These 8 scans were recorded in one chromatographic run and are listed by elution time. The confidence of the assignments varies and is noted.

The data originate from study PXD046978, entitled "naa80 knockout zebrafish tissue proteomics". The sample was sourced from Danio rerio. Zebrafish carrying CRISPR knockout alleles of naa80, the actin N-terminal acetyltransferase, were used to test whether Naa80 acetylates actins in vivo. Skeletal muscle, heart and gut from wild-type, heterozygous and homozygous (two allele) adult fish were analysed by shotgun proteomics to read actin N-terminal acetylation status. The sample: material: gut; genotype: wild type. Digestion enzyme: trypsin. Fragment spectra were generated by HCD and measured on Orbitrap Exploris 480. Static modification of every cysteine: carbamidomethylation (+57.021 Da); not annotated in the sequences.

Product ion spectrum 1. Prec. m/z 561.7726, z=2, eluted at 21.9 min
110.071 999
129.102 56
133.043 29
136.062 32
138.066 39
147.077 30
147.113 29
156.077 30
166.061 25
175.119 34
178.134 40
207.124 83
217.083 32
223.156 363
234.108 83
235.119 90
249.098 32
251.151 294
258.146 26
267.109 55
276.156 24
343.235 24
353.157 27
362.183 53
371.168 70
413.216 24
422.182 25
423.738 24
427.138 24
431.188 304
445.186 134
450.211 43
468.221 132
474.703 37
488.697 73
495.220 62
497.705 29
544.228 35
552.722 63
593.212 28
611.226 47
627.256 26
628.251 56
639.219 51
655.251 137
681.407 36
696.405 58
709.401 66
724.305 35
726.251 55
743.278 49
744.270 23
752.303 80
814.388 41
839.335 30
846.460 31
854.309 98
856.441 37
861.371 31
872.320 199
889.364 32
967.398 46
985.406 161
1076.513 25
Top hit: no reliable match
Observed mass: 1121.531 Da

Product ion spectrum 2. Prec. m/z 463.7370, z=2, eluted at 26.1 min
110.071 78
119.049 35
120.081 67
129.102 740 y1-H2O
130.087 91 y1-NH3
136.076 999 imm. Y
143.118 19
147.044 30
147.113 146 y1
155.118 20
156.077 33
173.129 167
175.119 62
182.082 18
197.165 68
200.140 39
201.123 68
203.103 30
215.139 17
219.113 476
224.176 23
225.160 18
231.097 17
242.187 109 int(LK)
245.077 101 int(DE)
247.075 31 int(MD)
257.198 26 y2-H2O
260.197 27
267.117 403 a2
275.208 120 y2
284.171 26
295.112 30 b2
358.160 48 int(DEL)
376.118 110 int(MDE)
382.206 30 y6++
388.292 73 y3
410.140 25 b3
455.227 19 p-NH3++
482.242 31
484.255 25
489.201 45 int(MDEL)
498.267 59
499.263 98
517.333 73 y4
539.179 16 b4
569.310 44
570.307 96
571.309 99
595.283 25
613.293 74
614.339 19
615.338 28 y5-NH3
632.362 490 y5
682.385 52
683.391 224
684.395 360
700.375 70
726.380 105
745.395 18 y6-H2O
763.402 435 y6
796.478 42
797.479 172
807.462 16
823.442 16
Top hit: YMDELKK
Confidence: probable
Other candidates: -
PTMs: none | Bonds covered: 6 of 6 | Observed mass: 925.459 Da

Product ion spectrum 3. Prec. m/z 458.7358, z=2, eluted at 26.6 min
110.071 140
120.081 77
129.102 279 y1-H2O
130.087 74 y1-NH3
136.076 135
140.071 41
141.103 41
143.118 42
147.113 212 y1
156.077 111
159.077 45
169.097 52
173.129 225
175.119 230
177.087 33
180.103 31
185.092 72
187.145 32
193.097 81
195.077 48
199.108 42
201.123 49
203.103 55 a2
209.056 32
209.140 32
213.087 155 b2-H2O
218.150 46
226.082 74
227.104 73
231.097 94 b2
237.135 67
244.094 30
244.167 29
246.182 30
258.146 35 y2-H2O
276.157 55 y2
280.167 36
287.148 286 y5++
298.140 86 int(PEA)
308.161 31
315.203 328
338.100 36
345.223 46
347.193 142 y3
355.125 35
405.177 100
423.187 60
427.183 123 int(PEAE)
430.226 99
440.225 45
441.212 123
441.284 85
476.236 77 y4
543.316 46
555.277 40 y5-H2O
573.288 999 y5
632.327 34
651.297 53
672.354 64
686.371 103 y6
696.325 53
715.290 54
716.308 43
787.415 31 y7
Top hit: ETIPEAEK
Confidence: confident
Other candidates: -
PTMs: none | Bonds covered: 7 of 7 | Observed mass: 915.457 Da

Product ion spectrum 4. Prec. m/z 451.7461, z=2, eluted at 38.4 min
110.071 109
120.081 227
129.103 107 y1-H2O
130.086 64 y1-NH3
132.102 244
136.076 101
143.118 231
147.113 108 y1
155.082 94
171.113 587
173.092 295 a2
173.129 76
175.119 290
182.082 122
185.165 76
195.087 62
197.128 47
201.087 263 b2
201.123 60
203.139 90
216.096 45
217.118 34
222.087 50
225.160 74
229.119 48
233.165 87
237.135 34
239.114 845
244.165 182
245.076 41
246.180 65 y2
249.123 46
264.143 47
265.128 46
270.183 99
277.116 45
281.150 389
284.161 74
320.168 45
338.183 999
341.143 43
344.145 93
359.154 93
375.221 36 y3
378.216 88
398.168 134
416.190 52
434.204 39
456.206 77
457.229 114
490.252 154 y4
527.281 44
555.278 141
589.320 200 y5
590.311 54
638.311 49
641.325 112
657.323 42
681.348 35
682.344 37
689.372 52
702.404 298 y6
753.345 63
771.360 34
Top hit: AELVDEVK
Confidence: probable
Other candidates: -
PTMs: none | Bonds covered: 6 of 7 | Observed mass: 901.478 Da

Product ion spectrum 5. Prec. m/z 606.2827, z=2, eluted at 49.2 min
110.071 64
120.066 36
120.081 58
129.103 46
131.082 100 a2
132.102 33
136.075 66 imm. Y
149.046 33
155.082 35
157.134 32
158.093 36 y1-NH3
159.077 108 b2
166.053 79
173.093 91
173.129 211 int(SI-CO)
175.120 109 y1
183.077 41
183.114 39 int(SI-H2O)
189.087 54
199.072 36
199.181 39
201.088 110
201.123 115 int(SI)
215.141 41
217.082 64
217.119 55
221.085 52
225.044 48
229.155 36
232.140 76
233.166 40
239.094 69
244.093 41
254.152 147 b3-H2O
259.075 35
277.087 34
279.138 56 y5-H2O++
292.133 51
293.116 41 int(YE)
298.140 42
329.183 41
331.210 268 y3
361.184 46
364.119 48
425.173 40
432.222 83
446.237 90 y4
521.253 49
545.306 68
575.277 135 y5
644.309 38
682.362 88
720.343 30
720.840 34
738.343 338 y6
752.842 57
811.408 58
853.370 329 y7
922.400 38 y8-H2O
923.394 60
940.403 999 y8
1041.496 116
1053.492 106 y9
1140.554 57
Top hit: ASISDYEDGVR
Confidence: confident
Other candidates: -
PTMs: none | Bonds covered: 8 of 10 | Observed mass: 1210.551 Da

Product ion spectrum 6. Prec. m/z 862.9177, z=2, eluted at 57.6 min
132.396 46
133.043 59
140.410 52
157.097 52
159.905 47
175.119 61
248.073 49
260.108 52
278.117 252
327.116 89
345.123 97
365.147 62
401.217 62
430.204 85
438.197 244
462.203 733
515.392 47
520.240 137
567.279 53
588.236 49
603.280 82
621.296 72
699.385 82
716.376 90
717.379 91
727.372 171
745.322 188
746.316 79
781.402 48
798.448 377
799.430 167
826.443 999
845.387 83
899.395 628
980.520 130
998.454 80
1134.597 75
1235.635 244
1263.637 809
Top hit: unassigned
Observed mass: 1723.821 Da

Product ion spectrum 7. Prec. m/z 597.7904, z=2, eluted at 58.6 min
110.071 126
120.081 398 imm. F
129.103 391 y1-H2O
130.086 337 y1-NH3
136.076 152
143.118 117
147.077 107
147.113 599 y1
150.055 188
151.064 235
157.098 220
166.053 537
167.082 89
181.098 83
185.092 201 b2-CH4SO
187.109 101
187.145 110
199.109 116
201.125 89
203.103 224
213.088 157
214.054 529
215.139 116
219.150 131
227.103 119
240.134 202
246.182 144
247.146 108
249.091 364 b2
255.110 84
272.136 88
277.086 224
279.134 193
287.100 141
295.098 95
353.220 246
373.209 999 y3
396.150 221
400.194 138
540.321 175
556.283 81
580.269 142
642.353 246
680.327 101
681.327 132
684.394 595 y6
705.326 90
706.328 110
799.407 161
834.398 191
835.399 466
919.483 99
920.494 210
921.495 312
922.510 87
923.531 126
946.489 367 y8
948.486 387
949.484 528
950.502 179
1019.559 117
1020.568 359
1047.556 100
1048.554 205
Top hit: TM[Oxidation]FDPTLPEK
Confidence: likely
Other candidates: -
Observed mass: 1193.566 Da

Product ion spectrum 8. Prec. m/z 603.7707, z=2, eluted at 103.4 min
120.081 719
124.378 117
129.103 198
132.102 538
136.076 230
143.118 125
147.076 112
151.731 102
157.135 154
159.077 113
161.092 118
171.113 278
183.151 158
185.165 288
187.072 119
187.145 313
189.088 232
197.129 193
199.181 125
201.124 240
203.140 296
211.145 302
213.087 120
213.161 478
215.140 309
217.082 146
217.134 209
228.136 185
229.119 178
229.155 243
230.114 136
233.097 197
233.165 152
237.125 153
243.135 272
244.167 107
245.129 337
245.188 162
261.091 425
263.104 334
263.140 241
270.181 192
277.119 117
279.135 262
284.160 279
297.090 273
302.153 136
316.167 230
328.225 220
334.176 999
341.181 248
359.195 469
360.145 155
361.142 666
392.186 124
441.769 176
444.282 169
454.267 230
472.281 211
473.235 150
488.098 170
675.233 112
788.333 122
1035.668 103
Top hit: no reliable match
Observed mass: 1205.527 Da